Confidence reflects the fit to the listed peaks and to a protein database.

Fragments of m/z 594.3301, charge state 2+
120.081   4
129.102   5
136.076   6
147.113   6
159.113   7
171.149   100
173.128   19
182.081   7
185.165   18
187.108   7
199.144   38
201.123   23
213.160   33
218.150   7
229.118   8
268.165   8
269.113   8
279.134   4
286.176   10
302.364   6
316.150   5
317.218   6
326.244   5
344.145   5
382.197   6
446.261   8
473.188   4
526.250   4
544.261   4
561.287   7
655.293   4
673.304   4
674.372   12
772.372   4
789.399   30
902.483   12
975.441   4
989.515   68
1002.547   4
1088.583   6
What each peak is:
y1-18: 129.102
y1: 147.113
int. VS-28: 159.113
a2: 171.149
int. VS: 187.108
b2: 199.144
y2-17: 201.123
y2: 218.150
int. LD: 229.118
b3-18: 268.165
b3: 286.176
int. SLD: 316.150
y3: 317.218
int. DLD: 344.145
y4: 446.261
int. DLDE: 473.188
y5-17: 544.261
y5: 561.287
y6: 674.372
y7-17: 772.372
y7: 789.399
y8: 902.483
y9: 989.515
y10: 1088.583
Possible identities:
1) VVSLDLDEVAK (prob. 99%)
Modified residues: none
Elemental formula: C52H90N12O19
Calculated monoisotopic mass: 1186.6445 Da
Matched intensity: 74%

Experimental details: This sample is of Legionella pneumophila origin. The digesting enzyme was trypsin. Mass spectrometer: Q Exactive. Fragmentation method: HCD.